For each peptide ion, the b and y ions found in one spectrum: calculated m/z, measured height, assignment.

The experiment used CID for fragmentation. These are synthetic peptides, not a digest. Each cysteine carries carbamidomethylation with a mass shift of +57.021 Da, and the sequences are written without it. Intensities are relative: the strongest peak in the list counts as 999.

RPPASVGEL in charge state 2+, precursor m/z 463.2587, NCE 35
132.102 22 <y1>;
254.161 70 <b2>;
255.145 11 <b5++>;
261.145 24 <y2>;
304.679 5 <b6++>;
318.166 98 <y3>;
333.190 29 <b7++>;
351.214 3 <b3>;
397.711 999 <b8++>;
417.234 69 <y4>;
422.251 66 <b4>;
504.266 38 <y5>;
509.283 89 <b5>;
575.304 3 <y6>;
608.352 369 <b6>;
665.373 119 <b7>;
672.356 53 <y7>;
769.409 3 <y8>;
794.416 528 <b8>

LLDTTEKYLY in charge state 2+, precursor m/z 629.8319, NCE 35
182.081 90 <y1>;
227.175 75 <b2>;
295.165 98 <y2>;
342.202 56 <b3>;
358.187 1 <y5++>;
401.221 1 <b7++>;
408.711 1 <y6++>;
443.250 47 <b4>;
458.229 24 <y3>;
459.234 4 <y7++>;
482.753 99 <b8++>;
516.748 36 <y8++>;
539.295 251 <b9++>;
544.298 49 <b5>;
573.290 12 <y9++>;
586.324 59 <y4>;
673.340 61 <b6>;
715.366 134 <y5>;
801.435 59 <b7>;
816.414 103 <y6>;
917.461 94 <y7>;
964.499 411 <b8>;
1032.488 393 <y8>;
1077.583 999 <b9>;
1145.573 11 <y9>

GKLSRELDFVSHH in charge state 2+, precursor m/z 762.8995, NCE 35
293.136 20 <y2>;
299.208 20 <b3>;
336.195 3 <b6++>;
371.169 4 <y6++>;
380.168 104 <y3>;
386.240 7 <b4>;
427.711 12 <y7++>;
450.251 9 <b8++>;
479.236 45 <y4>;
492.233 11 <y8++>;
523.785 20 <b9++>;
542.341 23 <b5>;
570.283 32 <y9++>;
573.319 17 <b10++>;
613.799 33 <y10++>;
626.305 646 <y5>;
670.341 66 <y11++>;
671.383 367 <b6>;
685.365 750 <b12++>;
734.389 27 <y12++>;
741.331 224 <y6>;
784.468 44 <b7>;
854.416 25 <y7>;
899.495 999 <b8>;
983.458 8 <y8>;
1046.563 96 <b9>;
1139.559 2 <y9>;
1145.631 475 <b10>;
1226.591 7 <y10>;
1232.663 175 <b11>;
1339.675 13 <y11>;
1369.722 379 <b12>

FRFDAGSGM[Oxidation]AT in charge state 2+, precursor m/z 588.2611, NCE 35
191.103 30 <y2>;
304.177 55 <b2>;
319.158 1 <b5++>;
338.138 12 <y3>;
391.185 2 <b7++>;
395.159 28 <y4>;
419.696 32 <b8++>;
451.245 23 <b3>;
482.192 40 <y5>;
493.213 297 <b9++>;
514.727 214 <y10++>;
528.732 999 <b10++>;
539.213 89 <y6>;
566.272 97 <b4>;
610.250 60 <y7>;
637.309 149 <b5>;
694.331 62 <b6>;
725.277 15 <y8>;
781.363 129 <b7>;
838.384 65 <b8>;
872.345 97 <y9>;
985.420 250 <b9>;
1028.447 4 <y10>;
1056.457 54 <b10>

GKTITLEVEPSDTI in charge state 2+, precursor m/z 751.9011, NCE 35
233.150 20 <y2>;
287.171 7 <b3>;
348.177 9 <y3>;
372.219 3 <b7++>;
400.255 46 <b4>;
435.209 7 <y4>;
486.274 8 <b9++>;
501.303 38 <b5>;
532.261 907 <y5>;
578.316 16 <b11++>;
614.387 264 <b6>;
635.830 30 <b12++>;
661.304 339 <y6>;
686.354 313 <b13++>;
723.390 12 <y13++>;
743.430 19 <b7>;
760.372 51 <y7>;
842.498 620 <b8>;
889.415 260 <y8>;
971.541 999 <b9>;
1002.499 77 <y9>;
1068.594 21 <b10>;
1103.547 97 <y10>;
1155.626 43 <b11>;
1216.631 11 <y11>;
1270.652 111 <b12>;
1317.678 18 <y12>;
1371.700 10 <b13>

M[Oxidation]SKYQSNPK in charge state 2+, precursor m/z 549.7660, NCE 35
223.124 21 <y4++>;
235.075 130 <b2>;
244.166 416 <y2>;
287.153 16 <y5++>;
358.208 88 <y3>;
363.170 91 <b3>;
368.685 80 <y6++>;
371.165 35 <b6++>;
428.187 133 <b7++>;
432.732 472 <y7++>;
445.241 343 <y4>;
476.248 442 <y8++>;
476.713 442 <b8++>;
526.233 263 <b4>;
573.299 319 <y5>;
654.292 43 <b5>;
736.362 999 <y6>;
741.324 129 <b6>;
855.367 377 <b7>;
864.457 254 <y7>;
951.489 290 <y8>;
952.419 189 <b8>

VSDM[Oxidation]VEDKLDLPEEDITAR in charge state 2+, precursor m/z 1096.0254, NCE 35
347.204 19 <y3>;
449.170 21 <b4>;
460.288 124 <y4>;
517.247 8 <b9++>;
522.272 8 <y9++>;
548.238 33 <b5>;
575.315 81 <y5>;
631.303 9 <b11++>;
636.328 6 <y11++>;
677.281 40 <b6>;
679.829 5 <b12++>;
700.375 32 <y12++>;
704.357 89 <y6>;
744.350 3 <b13++>;
792.308 105 <b7>;
808.872 4 <b14++>;
822.410 21 <y14++>;
833.400 30 <y7>;
866.385 11 <b15++>;
871.944 18 <y15++>;
920.403 61 <b8>;
930.453 999 <y8>;
945.462 233 <y16++>;
973.451 9 <b17++>;
1002.975 49 <y17++>;
1008.970 5 <b18++>;
1033.487 147 <b9>;
1043.537 744 <y9>;
1046.491 49 <y18++>;
1148.514 334 <b10>;
1158.564 458 <y10>;
1261.598 289 <b11>;
1271.648 345 <y11>;
1358.651 5 <b12>;
1399.743 306 <y12>;
1487.693 27 <b13>;
1514.770 156 <y13>;
1616.736 17 <b14>;
1643.812 73 <y14>;
1731.763 64 <b15>;
1742.881 11 <y15>;
1844.847 13 <b16>;
1945.895 5 <b17>

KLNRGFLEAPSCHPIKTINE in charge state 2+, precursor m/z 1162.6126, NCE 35
356.229 2 <b3>;
375.187 6 <y3>;
476.235 28 <y4>;
512.330 52 <b4>;
569.352 44 <b5>;
599.798 26 <y10++>;
604.330 167 <y5>;
607.338 25 <b11++>;
683.843 21 <y12++>;
687.353 30 <b12++>;
716.420 69 <b6>;
717.414 40 <y6>;
748.364 36 <y13++>;
755.883 246 <b13++>;
804.409 86 <b14++>;
804.906 86 <y14++>;
814.467 304 <y7>;
829.504 182 <b7>;
860.951 401 <b15++>;
878.440 13 <y15++>;
924.999 594 <b16++>;
951.526 142 <y8>;
958.547 794 <b8>;
975.523 94 <b17++>;
985.002 33 <y17++>;
1029.584 496 <b9>;
1032.065 635 <b18++>;
1042.023 113 <y18++>;
1089.086 769 <b19++>;
1098.565 849 <y19++>;
1111.556 32 <y9>;
1126.637 200 <b10>;
1198.589 63 <y10>;
1213.669 34 <b11>;
1295.641 343 <y11>;
1366.678 382 <y12>;
1373.699 68 <b12>;
1495.721 83 <y13>;
1510.758 999 <b13>;
1607.811 11 <b14>;
1608.805 38 <y14>;
1720.895 242 <b15>;
1755.873 3 <y15>;
1812.895 60 <y16>;
1848.990 11 <b16>;
1968.996 3 <y17>

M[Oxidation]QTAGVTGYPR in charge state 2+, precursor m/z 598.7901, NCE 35
175.119 25 <y1>;
272.172 496 <y2>;
276.101 464 <b2>;
297.156 12 <y5++>;
346.690 1 <y6++>;
375.201 17 <y7++>;
377.149 237 <b3>;
410.719 7 <y8++>;
435.235 157 <y3>;
448.186 200 <b4>;
461.243 24 <y9++>;
492.257 431 <y4>;
505.208 96 <b5>;
525.272 23 <y10++>;
593.304 787 <y5>;
604.276 17 <b6>;
692.373 181 <y6>;
705.324 132 <b7>;
749.394 996 <y7>;
762.345 54 <b8>;
820.431 840 <y8>;
921.479 999 <y9>;
925.408 338 <b9>;
1022.461 25 <b10>;
1049.537 50 <y10>